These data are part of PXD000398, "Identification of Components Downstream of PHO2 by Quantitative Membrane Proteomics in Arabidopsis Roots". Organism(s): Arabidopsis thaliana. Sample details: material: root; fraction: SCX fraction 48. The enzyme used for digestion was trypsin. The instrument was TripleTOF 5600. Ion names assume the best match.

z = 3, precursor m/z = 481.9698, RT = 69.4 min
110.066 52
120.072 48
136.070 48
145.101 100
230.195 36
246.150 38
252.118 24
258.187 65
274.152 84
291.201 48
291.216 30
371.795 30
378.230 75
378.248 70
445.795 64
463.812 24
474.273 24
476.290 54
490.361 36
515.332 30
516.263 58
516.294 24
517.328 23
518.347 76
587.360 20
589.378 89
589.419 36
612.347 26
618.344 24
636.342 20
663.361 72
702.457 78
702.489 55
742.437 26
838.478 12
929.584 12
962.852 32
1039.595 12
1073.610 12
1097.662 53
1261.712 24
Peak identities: 291.22 = y1, 378.25 = y2, 742.44 = y5, 1073.61 = y8, 518.35 = b3, 589.38 = b4, 702.46 = b5, 929.58 = b7, 838.48 = y6-NH3, 230.20 = a1, 476.29 = parent-NH3³⁺
Peptide: (+144.10)-LLFALLNHSK(+144.10)
Assignment confidence: 99%
Molecular formula: C63[13C]6H114N16[15N]2O15 | Calculated monoisotopic mass: 1442.8853 Da | Intensity explained: 28% | Bond coverage: 7 of 9 | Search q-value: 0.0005 | Measured neutral mass: 1442.888 Da | Order not fixed by the main ion series: L1-L2, L6-N7